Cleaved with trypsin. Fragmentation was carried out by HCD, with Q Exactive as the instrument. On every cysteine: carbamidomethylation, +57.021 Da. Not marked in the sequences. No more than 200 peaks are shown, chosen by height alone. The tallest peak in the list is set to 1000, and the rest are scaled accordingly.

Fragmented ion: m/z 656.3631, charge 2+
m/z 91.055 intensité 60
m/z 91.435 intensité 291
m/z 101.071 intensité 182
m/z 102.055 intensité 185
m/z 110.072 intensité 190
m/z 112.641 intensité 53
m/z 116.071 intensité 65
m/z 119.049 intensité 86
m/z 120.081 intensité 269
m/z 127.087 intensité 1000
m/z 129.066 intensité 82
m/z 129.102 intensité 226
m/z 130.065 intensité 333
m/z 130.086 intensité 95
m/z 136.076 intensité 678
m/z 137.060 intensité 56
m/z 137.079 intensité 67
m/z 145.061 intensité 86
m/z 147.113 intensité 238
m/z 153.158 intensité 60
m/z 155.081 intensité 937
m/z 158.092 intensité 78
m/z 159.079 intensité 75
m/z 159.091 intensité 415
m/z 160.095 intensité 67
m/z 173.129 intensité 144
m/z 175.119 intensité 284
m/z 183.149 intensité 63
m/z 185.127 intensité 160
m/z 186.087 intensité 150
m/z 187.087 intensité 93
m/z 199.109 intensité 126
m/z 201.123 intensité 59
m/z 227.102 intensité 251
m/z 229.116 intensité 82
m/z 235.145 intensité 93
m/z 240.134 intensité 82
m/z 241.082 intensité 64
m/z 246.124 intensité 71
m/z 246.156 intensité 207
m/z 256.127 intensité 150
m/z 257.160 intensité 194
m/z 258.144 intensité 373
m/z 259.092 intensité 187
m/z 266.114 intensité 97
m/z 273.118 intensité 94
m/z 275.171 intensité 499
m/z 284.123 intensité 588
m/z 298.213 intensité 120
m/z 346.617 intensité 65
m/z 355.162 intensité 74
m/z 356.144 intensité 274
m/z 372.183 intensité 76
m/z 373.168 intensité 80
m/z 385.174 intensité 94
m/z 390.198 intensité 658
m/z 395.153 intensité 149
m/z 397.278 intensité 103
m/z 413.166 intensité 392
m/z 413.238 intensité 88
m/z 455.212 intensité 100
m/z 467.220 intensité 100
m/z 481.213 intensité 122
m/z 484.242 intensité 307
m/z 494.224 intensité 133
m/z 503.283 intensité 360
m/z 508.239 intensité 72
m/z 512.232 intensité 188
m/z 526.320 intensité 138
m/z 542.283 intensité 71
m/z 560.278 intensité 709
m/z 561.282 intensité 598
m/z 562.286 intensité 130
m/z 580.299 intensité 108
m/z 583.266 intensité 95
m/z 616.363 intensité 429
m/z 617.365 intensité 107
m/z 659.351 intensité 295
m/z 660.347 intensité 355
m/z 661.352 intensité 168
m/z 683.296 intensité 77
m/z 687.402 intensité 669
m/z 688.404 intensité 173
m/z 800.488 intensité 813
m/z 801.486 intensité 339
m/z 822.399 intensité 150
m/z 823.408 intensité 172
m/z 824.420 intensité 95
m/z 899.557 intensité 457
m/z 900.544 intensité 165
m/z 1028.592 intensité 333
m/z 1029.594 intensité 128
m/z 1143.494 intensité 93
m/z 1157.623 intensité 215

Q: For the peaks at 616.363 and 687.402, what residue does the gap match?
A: gap=71.039; residue=alanine (A); residue mass=71.037

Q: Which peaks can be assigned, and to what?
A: 101.071 Imm-Q | 102.055 Imm-E | 127.087 a2 | 129.102 y1-H2O | 130.086 y1-NH3 | 147.113 y1 | 155.081 b2 | 185.127 LA internal | 199.109 PE-CO internal | 201.123 EV-CO internal | 227.102 PE internal | 229.116 EV internal | 241.082 EE-H2O internal | 256.127 a3 | 257.160 y2-H2O | 258.144 y2-NH3 | 259.092 EE internal | 266.114 b3-H2O | 275.171 y2 | 284.123 b3 | 298.213 LAL internal | 356.144 PEE internal | 372.183 y3-H2O | 373.168 y3-NH3 | 385.174 a4 | 390.198 y3 | 395.153 b4-H2O | 397.278 VLAL internal | 413.166 b4 | 413.238 EVLA internal | 455.212 PEEV internal | 484.242 a5 | 494.224 b5-H2O | 503.283 y4 | 512.232 b5 | 616.363 y5 | 617.365 y5 M+1 | 687.402 y6 | 688.404 y6 M+1 | 800.488 y7 | 801.486 y7 M+1 | 899.557 y8 | 1028.592 y9 | 1029.594 y9 M+1 | 1157.623 y10

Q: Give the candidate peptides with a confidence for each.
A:
  GPEEVLALIDQK, almost certain, 99%

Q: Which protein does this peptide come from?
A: HAUS augmin-like complex subunit 5 (Haus5, Q9D786), residues 417 to 428.